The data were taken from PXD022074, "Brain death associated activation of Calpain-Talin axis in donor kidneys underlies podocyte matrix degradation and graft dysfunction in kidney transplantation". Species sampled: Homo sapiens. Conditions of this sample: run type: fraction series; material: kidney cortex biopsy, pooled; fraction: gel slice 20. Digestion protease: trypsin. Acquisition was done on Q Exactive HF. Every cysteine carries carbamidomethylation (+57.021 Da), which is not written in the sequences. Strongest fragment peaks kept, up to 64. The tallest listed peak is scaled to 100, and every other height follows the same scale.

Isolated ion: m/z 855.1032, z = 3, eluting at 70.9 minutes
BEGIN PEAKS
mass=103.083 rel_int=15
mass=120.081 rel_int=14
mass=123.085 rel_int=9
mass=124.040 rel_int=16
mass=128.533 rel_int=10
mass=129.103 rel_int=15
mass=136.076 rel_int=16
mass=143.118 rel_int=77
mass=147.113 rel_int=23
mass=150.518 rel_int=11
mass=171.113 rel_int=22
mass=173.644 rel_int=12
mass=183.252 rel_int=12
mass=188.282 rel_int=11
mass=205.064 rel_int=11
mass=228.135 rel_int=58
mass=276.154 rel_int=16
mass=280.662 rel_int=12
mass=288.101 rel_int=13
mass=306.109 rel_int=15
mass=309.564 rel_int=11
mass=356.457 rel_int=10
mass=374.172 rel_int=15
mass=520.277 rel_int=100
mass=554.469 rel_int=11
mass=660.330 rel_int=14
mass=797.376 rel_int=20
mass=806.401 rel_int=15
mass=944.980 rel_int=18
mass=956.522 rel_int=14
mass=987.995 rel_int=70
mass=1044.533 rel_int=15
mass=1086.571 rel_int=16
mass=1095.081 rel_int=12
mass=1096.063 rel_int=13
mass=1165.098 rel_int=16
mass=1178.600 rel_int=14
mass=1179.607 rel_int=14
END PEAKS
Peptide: GLGM(+15.99)TLSYLFREPATINYPFEK, 99%
Calculated mass: 2562.2828 Da
Precursor error: +1.9 ppm
Intensity explained: 71%
Cleavages seen: 11 of 21
Protein: NADH dehydrogenase [ubiquinone] iron-sulfur protein 8, mitochondrial (NDUFS8, O00217)
Protein positions: 67-88
Neutral mass: 2562.288 Da
Order not shown by the fragments: G1-L2, S7-L9, F10-E12, P13-I16, N17-Y18, P19-F20
Identified fragments:
immonium F 120.081
y1-18 129.103
immonium Y 136.076
a2 143.118
y1 147.113
b2 171.113
int GM(+15.99) 205.064
b3 228.135
y2 276.154
int GM(+15.99)T-18 288.101
int GM(+15.99)T 306.109
int PFE 374.172
y4 520.277
y6 797.376
y13(2+) 806.401
y16(2+) 987.995
y17(2+) 1044.533
y18-17(2+) 1086.571
y18(2+) 1095.081
y10 1179.607